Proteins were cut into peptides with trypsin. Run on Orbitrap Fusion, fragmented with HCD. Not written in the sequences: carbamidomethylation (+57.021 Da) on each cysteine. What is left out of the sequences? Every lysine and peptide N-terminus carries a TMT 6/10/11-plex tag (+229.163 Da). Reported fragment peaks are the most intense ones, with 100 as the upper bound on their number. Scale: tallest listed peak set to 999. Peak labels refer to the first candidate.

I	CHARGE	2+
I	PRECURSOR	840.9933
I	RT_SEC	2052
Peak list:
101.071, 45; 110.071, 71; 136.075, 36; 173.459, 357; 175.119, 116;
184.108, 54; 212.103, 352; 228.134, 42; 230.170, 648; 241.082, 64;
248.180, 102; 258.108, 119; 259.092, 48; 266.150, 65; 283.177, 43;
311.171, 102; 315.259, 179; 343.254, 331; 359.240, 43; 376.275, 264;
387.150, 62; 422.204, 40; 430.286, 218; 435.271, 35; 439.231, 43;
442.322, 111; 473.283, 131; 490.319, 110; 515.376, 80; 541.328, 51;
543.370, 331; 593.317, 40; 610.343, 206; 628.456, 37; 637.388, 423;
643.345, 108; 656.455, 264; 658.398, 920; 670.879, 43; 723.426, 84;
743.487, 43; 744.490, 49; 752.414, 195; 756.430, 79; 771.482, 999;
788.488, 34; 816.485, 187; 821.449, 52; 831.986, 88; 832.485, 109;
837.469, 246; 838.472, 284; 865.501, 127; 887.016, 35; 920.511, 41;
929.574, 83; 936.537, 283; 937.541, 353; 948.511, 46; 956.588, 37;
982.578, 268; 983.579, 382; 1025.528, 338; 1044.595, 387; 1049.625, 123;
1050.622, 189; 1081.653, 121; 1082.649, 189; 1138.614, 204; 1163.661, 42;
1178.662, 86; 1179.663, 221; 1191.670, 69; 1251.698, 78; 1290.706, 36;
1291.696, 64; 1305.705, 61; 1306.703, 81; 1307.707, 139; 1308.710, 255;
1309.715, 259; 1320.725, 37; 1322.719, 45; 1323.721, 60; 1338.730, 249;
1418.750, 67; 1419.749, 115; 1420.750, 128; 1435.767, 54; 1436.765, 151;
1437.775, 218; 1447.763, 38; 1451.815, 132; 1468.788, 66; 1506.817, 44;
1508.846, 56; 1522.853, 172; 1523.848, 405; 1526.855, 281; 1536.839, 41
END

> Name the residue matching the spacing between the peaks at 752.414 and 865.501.
Gap of 113.087 observed, consistent with residue mass 113.084 for leucine or isoleucine (L/I).

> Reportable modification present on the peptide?
No modification to report.

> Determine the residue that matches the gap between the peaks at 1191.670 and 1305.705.
Delta = 114.035; match: asparagine (N) (residue mass 114.043).

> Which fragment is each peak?
mz,ion
376.275,y1 +K
490.319,y2 +N
637.388,y3 +F
752.414,y4 +D
865.501,y5 +I
1025.528,y6 +C
1138.614,y7 +L
1251.698,y8 +L
1338.730,y9 +S
343.254,b1 +L
430.286,b2 +S
543.370,b3 +L
656.455,b4 +L
816.485,b5 +C
929.574,b6 +I
1044.595,b7 +D
1191.670,b8 +F
1305.705,b9 +N
1320.725,y9-H2O
315.259,a1
515.376,a3
628.456,a4
788.488,a5
831.986,p-H2O++
832.485,p-NH3++
230.170,whole tag
1306.703,b9 isotope

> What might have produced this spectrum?
* LSLLCIDFNK (99%)
Probably mixed in: LVTDLPNVQEEIVNIHNALR, charge 3, m/z 839.47; its peaks: y1 175.119, y3 359.240, b2 442.322, y4 473.283, y5 610.343, b4 658.398, y6 723.426, b5 771.482, y7 837.469, y8 936.537, b7 982.578, y9 1049.625, b8 1081.653, y10 1178.662, y11 1307.707, y12 1435.767